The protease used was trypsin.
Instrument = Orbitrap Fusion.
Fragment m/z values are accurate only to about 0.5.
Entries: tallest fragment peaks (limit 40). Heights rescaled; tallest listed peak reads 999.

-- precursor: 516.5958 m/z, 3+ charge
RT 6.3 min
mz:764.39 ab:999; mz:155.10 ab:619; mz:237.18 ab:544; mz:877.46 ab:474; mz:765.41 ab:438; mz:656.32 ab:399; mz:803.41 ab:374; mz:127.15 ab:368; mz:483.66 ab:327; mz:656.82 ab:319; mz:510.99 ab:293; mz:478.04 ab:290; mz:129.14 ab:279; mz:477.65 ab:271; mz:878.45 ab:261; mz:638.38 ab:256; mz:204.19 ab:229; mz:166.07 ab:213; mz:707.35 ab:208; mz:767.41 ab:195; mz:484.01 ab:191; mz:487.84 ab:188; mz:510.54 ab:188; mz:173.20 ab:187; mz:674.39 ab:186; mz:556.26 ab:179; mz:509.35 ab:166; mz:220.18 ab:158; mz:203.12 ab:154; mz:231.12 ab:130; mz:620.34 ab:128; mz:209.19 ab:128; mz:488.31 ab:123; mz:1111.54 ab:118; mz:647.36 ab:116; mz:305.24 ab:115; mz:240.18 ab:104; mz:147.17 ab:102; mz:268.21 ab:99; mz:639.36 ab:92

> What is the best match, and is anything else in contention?
1. VHTVTDKEEGFTGK (high)

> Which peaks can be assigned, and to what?
| m/z | ion |
|---|---|
| 147.17 | y1 |
| 204.19 | y2 |
| 305.24 | y3 |
| 509.35 | y5 |
| 638.38 | y6 |
| 767.41 | y7 |
| 1111.54 | y10 |
| 556.26 | y10²⁺ |
| 656.32 | y12²⁺ |
| 483.66 | y13³⁺ |
| 237.18 | b2 |
| 129.14 | y1-H2O |
| 620.34 | y6-H2O |
| 647.36 | y12-H2O²⁺ |
| 209.19 | a2 |
| 510.99 | parent-H2O³⁺ |
| 639.36 | y6 isotope |